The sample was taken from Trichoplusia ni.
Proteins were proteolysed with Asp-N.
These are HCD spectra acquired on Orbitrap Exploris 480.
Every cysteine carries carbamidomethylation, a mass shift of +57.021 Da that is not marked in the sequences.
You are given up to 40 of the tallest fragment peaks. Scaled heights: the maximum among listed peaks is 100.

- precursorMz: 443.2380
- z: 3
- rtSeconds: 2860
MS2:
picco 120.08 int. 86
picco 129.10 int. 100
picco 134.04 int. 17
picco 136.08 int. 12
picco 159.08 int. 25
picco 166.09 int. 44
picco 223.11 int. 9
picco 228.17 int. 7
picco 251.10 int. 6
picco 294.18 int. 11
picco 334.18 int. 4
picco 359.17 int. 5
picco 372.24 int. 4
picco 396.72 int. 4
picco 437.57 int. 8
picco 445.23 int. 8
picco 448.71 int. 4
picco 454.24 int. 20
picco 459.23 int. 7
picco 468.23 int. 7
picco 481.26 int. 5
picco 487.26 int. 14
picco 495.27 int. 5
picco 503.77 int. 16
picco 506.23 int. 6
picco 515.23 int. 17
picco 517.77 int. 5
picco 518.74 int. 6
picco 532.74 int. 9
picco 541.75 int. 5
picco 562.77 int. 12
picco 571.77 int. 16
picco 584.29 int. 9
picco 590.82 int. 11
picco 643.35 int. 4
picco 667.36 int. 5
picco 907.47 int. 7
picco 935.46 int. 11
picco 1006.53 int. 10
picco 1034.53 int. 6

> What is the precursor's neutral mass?
M = (m/z − 1.00728) × 3 = 1326.692 Da.

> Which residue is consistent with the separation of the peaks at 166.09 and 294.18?
The peaks are 128.09 apart, matching lysine (K) with residue mass 128.09.

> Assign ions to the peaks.
y1	166.09
y2	294.18
y5	643.35
b3	359.17
b4	487.26
b8	935.46
b8^2+	468.23
b9	1034.53
b9^2+	517.77
b6-18	667.36
b6-18^2+	334.18
b8-18^2+	459.23
a8	907.47
a9	1006.53
p-17^3+	437.57
int SY-28	223.11
int VK	228.17
int SY	251.10
int SRK	372.24
imm F	120.08
imm Y	136.08

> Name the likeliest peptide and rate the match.
1) DSRKPTSYVKF (confidence 0.99)

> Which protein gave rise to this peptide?
Serine/arginine repetitive matrix protein 1-like (LOC113503657, A0A7E5WMZ1), residues 81 to 91.

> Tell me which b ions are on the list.
b3, b4, b8 and b9.

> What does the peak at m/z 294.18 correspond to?
The peak at m/z 294.18 belongs to y2, i.e. the last 2 residues (KF), charge 1+.